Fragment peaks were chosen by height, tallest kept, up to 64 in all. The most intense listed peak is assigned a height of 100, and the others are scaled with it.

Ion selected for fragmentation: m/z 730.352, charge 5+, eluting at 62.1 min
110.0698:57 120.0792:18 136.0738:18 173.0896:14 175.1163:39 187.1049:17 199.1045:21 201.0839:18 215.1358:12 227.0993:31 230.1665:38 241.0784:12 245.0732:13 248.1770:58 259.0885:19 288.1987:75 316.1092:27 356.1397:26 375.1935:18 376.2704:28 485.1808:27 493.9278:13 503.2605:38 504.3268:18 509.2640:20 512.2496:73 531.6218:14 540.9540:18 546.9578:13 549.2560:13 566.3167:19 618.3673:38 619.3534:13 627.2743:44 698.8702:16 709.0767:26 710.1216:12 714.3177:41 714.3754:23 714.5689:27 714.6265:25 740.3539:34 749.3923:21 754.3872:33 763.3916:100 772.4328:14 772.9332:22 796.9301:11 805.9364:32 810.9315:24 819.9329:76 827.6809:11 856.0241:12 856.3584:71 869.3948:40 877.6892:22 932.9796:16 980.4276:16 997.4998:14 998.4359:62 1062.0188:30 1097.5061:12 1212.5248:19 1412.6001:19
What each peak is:
mz,ion
175.1163,y1 +R
375.1935,y3 +AE
512.2496,y4 +H
627.2743,y5 +D
740.3539,y6 +I
869.3948,y7 +E
998.4359,y8 +E
1097.5061,y9 +V
549.2560,y9++
1212.5248,y10 +D
1412.6001,y12 +AE
698.8702,b9++
763.3916,b10++ +E
509.2640,b10+++
819.9329,b11++ +I
546.9578,b11+++
932.9796,b13++ +PE
997.4998,b14++ +E
1062.0188,b15++ +E
980.4276,y8-H2O
754.3872,b10-H2O++
810.9315,b11-H2O++
173.0896,internal AE-CO
199.1045,internal PE-CO
201.0839,internal AE
227.0993,internal PE
241.0784,internal EE-H2O
245.0732,internal ED
259.0885,internal EE
316.1092,internal AED
356.1397,internal PEE
485.1808,internal PEEE
110.0698,imm(H)
230.1665,tag ion
Top hit: (tmt)-EAGHGTQK(tmt)EEIPEEELAEDVEEIDHAER, 0.99
Modifications: a TMT 6/10/11-plex tag on the N-terminus and a TMT 6/10/11-plex tag on K8; Formula: C148[13C]8H245N39[15N]2O59; Cleavages seen: 16 of 27; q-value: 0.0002; Source protein: Plasma membrane calcium-transporting ATPase 1 (Atp2b1, G5E829); Protein positions: 1071-1098; Protein's organism: Mus musculus; Observed mass: 3646.724 Da

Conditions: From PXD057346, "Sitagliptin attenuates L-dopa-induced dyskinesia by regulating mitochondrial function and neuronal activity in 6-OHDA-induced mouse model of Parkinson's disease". The material is from Mus musculus. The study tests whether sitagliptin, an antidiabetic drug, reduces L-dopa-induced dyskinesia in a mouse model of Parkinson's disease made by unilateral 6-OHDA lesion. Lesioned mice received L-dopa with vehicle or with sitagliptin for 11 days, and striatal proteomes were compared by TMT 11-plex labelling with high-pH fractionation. Experimental condition: run type: fraction series; material: striatum; mixed conditions: vehicle + L-dopa and sitagliptin + L-dopa; fraction: fraction 09. Digestion was done with trypsin. Mass spectrometer: Orbitrap Exploris 240. Fragmentation method: HCD.